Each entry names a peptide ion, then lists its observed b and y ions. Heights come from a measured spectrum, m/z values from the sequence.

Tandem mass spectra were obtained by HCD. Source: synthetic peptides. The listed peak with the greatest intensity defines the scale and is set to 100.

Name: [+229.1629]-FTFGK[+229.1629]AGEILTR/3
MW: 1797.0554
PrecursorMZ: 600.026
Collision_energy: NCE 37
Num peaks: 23
175.119 40 y1
276.167 4 y2
377.239 16 b1
389.251 4 y3
478.286 9 b2
502.335 21 y4
520.321 12 b5++
555.839 9 b6++
558.851 1 y8++
584.350 12 b7++
587.361 9 y9++
625.355 3 b3
631.377 1 y5
648.871 100 b8++
660.896 14 y10++
688.399 10 y6
705.413 47 b9++
711.419 39 y11++
759.436 13 y7
761.955 26 b10++
812.479 29 b11++
1173.715 2 y9
1320.784 2 y10

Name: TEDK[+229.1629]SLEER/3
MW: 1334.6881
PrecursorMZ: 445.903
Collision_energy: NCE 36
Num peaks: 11
175.119 64 y1
231.098 28 b2
304.162 35 y2
346.124 8 b3
433.204 37 y3
495.793 39 y6++
546.288 23 y4
553.306 100 y7++
617.827 30 y8++
633.320 46 y5
903.498 2 b6

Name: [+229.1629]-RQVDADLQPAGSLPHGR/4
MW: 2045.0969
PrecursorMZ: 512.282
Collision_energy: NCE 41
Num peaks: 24
175.119 9 y1
185.103 3 y3++
232.140 7 y2
233.630 3 y4++
257.669 3 b2++
307.203 1 b3++
364.716 34 b4++
369.199 7 y3
386.271 3 b1
400.235 6 b5++
457.748 100 b6++
466.252 24 y4
514.290 9 b7++
578.320 8 b8++
579.336 4 y5
666.368 2 y6
723.390 10 y7
728.425 7 b4
794.427 5 y8
799.462 2 b5
891.480 4 y9
914.489 19 b6
1027.573 3 b7
1155.632 2 b8

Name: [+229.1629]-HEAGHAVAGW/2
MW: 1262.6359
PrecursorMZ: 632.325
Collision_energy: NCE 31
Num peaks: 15
205.097 5 y1
262.119 5 y2
333.156 3 y3
381.198 75 b5++
416.717 100 b6++
432.224 2 y4
466.251 35 b7++
496.272 3 b2
501.770 20 b8++
530.280 9 b9++
567.309 4 b3
624.330 10 b4
761.389 10 b5
832.426 11 b6
931.495 4 b7

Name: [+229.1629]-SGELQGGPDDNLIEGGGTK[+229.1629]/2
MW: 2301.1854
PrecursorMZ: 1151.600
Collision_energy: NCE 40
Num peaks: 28
317.202 16 b1
374.224 15 b2
376.276 28 y1
477.323 12 y2
503.266 100 b3
534.345 16 y3
591.366 17 y4
616.350 40 b4
648.388 57 y5
744.409 45 b5
777.430 39 y6
801.430 23 b6
858.452 22 b7
890.514 20 y7
955.505 1 b8
1003.599 7 y8
1070.532 13 b9
1117.641 12 y9
1185.558 19 b10
1232.668 6 y10
1299.601 16 b11
1347.695 1 y11
1412.686 7 b12
1444.748 3 y12
1501.770 2 y13
1525.770 3 b13
1558.791 4 y14
1654.812 2 b14

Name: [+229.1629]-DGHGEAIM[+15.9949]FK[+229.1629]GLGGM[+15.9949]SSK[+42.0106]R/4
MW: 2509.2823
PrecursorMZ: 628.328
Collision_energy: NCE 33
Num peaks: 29
175.119 7 y1
270.142 15 b3++
298.653 13 b4++
345.197 4 b1
363.174 57 b5++
390.687 2 y7++
398.693 100 b6++
402.219 6 b2
455.235 18 b7++
519.289 7 y4
520.946 11 b10+++
528.753 19 b8++
539.278 11 b3
539.953 14 b11+++
572.311 2 y13+++
577.648 5 b12+++
602.287 2 b9++
654.369 8 y10++
723.345 4 y6
725.342 8 b5
727.903 17 y11++
780.367 16 y7
796.379 8 b6
801.421 17 y12++
857.963 4 y13++
893.481 6 y14++
894.479 5 b13++
909.463 3 b7
950.472 7 y9

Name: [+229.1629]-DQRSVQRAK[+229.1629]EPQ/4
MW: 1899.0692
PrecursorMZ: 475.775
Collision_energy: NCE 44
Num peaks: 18
147.076 15 y1
244.129 28 y2
315.182 4 b3++
345.197 100 b1
358.698 2 b4++
367.211 1 b7+++
408.232 5 b5++
472.262 6 b6++
473.256 5 b2
476.614 12 y10+++
479.288 2 y6++
519.300 20 y11+++
543.317 3 y7++
585.831 4 b8++
592.851 3 y8++
636.367 8 y9++
730.430 1 y4
801.467 1 y5